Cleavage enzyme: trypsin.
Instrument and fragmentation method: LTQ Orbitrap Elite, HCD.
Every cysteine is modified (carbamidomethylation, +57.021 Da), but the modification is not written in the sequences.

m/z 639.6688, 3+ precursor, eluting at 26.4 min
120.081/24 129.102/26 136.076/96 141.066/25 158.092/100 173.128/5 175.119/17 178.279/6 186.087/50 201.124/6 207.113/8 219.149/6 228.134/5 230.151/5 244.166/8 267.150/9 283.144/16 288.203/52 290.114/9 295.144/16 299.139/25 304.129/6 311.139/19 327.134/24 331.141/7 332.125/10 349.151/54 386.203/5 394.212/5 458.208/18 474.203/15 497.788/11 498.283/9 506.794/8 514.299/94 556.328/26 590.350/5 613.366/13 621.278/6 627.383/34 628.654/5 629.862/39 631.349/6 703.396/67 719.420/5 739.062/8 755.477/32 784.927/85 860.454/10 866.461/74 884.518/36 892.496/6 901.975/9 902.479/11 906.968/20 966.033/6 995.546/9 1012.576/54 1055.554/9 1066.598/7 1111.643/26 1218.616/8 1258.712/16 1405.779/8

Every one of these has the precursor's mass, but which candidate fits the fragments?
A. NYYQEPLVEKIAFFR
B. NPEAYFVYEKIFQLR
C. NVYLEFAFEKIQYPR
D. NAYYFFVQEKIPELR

Result: D, NAYYFFVQEKIPELR.

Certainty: 99%
Peaks accounted for: [(158.09, "a2"), (136.08, "imm. Y"), (514.30, "y4"), (784.93, "y12^2"), (866.46, "y13^2"), (703.40, "y11^2"), (1012.58, "y8"), (349.15, "b3"), (288.20, "y2"), (186.09, "b2"), (629.86, "y10^2"), (884.52, "y7"), (627.38, "y5"), (755.48, "y6"), (1111.64, "y9"), (556.33, "y9^2"), (299.14, "int. YY-CO"), (120.08, "imm. F"), (327.13, "int. YY"), (311.14, "int. YF"), (458.21, "int. YFF"), (175.12, "y1"), (295.14, "int. FF"), (283.14, "int. YF-CO"), (1258.71, "y10"), (474.20, "int. YYF"), (902.48, "y14^2 iso1"), (497.79, "y8-H2O^2"), (332.13, "b3-NH3"), (267.15, "int. FF-CO"), (498.28, "y8-NH3^2"), (901.98, "y14^2"), (995.55, "y8-NH3"), (506.79, "y8^2"), (1405.78, "y11"), (331.14, "b3-H2O"), (394.21, "int. FFV"), (386.20, "int. QEK"), (228.13, "int. VQ")]